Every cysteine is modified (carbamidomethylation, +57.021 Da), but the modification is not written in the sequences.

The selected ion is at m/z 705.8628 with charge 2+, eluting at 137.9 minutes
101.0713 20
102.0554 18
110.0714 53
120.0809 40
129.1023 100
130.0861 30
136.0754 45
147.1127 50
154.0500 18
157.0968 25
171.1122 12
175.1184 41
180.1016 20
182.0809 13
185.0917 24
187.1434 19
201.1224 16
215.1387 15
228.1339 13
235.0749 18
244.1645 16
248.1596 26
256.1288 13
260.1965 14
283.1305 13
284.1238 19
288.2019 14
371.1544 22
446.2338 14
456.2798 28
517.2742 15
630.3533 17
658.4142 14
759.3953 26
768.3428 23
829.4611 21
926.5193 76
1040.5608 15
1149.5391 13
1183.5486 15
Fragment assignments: 147.1127 y1+, 248.1596 y2+, 829.4611 y7+, 926.5193 y8+, 1040.5608 y9+, 185.0917 b2+, 256.1288 b3+, 371.1544 b4+, 129.1023 y1-H2O+, 130.0861 y1-NH3+, 157.0968 a2+, 228.1339 a3+, 284.1238 internal PAD, 102.0554 immonium E
Rank 1: SPADNPPLEEITK (prob. 0.99)
PTMs: none
Chemical formula: C61H99N15O23
Precursor mass error: +5.1 ppm
Share of listed intensity explained: 45%
Cleavages seen: 7 of 12
Species: Danio rerio
Precursor neutral mass: 1409.711 Da
Residues the ladder does not order: S1-P2, P7-I11

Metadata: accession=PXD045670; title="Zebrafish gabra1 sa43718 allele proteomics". The sample derives from Danio rerio. Recorded for this sample: material: whole brain homogenate. Peptides were produced with trypsin as the protease. MS/MS acquired on Q Exactive.